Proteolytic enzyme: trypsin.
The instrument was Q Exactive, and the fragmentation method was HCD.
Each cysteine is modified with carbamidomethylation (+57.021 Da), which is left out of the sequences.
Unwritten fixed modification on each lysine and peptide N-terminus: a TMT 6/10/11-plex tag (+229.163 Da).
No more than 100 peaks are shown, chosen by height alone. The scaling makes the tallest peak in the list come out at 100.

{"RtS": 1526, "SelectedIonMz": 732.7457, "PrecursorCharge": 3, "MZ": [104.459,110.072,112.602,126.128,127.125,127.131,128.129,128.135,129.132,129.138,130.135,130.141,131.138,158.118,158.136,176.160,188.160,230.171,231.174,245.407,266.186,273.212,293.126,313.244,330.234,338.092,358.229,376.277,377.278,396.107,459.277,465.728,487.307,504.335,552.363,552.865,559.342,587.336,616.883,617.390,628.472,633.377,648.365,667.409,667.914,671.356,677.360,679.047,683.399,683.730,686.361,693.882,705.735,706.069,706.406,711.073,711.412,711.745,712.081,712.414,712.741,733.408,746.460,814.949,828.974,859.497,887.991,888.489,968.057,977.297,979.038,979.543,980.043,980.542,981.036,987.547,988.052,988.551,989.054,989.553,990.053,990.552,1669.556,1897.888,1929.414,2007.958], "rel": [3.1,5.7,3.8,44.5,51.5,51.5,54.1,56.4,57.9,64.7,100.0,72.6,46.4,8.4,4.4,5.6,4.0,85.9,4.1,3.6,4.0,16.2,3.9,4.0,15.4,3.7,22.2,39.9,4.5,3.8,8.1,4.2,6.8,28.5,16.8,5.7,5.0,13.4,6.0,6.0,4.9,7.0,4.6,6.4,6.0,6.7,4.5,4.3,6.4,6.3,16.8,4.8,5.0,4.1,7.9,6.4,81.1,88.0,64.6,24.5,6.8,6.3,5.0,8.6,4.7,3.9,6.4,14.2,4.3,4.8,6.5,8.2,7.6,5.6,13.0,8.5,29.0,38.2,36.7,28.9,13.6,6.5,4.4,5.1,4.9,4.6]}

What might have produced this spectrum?
#1 QTQM(ox)ETEKLEQK (confidence 99%)

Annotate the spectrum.
- tag reporter, 126.128
- tag reporter, 127.125
- tag reporter, 127.131
- tag reporter, 128.129
- tag reporter, 128.135
- tag reporter, 129.132
- tag reporter, 129.138
- tag reporter, 130.135
- tag reporter, 130.141
- tag reporter, 131.138
- intact tag, 230.171
- intact tag iso1, 231.174
- a1, 330.234
- b1, 358.229
- y1, 376.277
- y1 iso1, 377.278
- b2, 459.277
- y2-NH3, 487.307
- y2, 504.335
- y5++, 552.363
- y5++ iso1, 552.865
- a3, 559.342
- b3, 587.336
- y6++, 616.883
- y6++ iso1, 617.390
- y3, 633.377
- y7++, 667.409
- y7++ iso1, 667.914
- precursor-CH4SO+++, 711.412
- precursor-CH4SO+++ iso1, 711.745
- precursor-CH4SO+++ iso2, 712.081
- precursor-CH4SO+++ iso3, 712.414
- y4, 746.460

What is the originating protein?
Presequence protease, mitochondrial (Pitrm1, Q8K411), residues 514 to 525.

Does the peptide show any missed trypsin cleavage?
Yes: after K8 (1 in all).

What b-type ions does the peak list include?
b1, b2 and b3.

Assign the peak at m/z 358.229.
The peak at m/z 358.229 belongs to b1, i.e. the first residue (Q), charge 1+.